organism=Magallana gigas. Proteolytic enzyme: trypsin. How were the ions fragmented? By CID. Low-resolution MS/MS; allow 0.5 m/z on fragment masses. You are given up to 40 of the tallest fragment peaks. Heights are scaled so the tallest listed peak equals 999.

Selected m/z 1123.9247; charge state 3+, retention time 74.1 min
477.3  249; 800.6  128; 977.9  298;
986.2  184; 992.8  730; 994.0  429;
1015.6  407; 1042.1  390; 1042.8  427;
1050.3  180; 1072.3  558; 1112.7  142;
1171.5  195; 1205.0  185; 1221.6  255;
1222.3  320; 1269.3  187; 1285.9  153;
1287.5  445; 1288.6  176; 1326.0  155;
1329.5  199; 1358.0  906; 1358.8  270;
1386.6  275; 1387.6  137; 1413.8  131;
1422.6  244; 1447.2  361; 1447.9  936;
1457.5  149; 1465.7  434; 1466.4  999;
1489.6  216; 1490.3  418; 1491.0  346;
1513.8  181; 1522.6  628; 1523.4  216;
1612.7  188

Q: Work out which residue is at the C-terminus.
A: K, lysine.

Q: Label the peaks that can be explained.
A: 477.3 = y5, 1287.5 = y12, 1050.3 = y20(2+), 1171.5 = y22(2+), 1221.6 = y23(2+), 1285.9 = y24(2+), 1329.5 = y25(2+), 1358.0 = y26(2+), 1422.6 = y27(2+), 1465.7 = y28(2+), 1522.6 = y29(2+), 1015.6 = y29(3+), 1072.3 = y31(3+), 1042.1 = b21(2+), 1205.0 = b24(2+), 1269.3 = b25(2+), 1326.0 = b26(2+), 1447.2 = b28(2+), 1612.7 = b32(2+), 800.6 = y15(2+) or b9, 992.8 = y19(2+) or b20(2+), 1386.6 = y13 or b14, 1288.6 = y12+i

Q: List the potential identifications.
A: GVGIISEGSKTIEDIAAERGVPVEEIQDTSAAK (prob. 99%)

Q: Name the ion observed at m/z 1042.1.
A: The annotation at m/z 1042.1 is b21(2+), which stands for the first 21 residues (GVGIISEGSKTIEDIAAERGV), charge 2+.

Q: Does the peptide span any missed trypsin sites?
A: 2, after K10 and R19.

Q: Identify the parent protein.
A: Sodium/potassium-transporting ATPase subunit alpha (CGI_10005591, K1R0L4), residues 656 to 688.